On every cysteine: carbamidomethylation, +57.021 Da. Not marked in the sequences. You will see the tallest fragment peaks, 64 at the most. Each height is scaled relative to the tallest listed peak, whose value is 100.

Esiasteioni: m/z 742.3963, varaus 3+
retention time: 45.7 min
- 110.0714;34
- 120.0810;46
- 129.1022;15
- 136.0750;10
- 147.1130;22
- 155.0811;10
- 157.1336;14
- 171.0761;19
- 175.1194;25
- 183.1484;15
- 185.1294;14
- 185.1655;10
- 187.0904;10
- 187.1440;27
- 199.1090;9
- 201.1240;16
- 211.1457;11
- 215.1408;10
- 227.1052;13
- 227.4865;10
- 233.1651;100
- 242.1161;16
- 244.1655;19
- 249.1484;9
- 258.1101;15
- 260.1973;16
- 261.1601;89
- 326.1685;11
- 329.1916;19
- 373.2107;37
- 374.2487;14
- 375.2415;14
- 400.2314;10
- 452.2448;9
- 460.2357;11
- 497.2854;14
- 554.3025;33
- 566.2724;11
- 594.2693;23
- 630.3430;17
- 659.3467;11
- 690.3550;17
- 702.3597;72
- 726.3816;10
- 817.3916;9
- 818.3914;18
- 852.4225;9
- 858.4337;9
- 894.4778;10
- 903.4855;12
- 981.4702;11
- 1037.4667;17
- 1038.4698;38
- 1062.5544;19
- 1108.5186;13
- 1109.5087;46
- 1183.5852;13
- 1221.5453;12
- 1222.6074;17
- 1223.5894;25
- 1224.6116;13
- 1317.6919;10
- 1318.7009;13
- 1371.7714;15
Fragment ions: y1+ = 147.1130; y3+ = 373.2107; y7+ = 852.4225; y9+ = 1062.5544; y12+ = 1371.7714; b2+ = 261.1601; y1-H2O+ = 129.1022; a2+ = 233.1651; internal-PEVMH = 594.2693; internal-PIDNHI = 690.3550; imm. H = 110.0714; imm. F = 120.0810
Leading candidate: IFPEVMHPLVPIDNHIPEK, probability 90%
PTMs: none
Molecular formula: C104H161N25O27S
Intensity explained: 34%
Bond coverage: 6 of 18
Protein match: Syndecan (SDC4, E1BKS1)
Position in protein: 77-95
Precursor neutral mass: 2224.167 Da
Probably co-isolated: LFLAGYDPTPTMR [z=2] - y1+ = 175.1194; y6+ = 702.3597; y7+ = 817.3916; y9+ = 1037.4667; y10+ = 1108.5186

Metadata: This one is from Bos taurus. Sample details: strain: Holstein; material: rumen epithelium. Digest: trypsin. Precursors were fragmented using HCD; instrument: Q Exactive HF.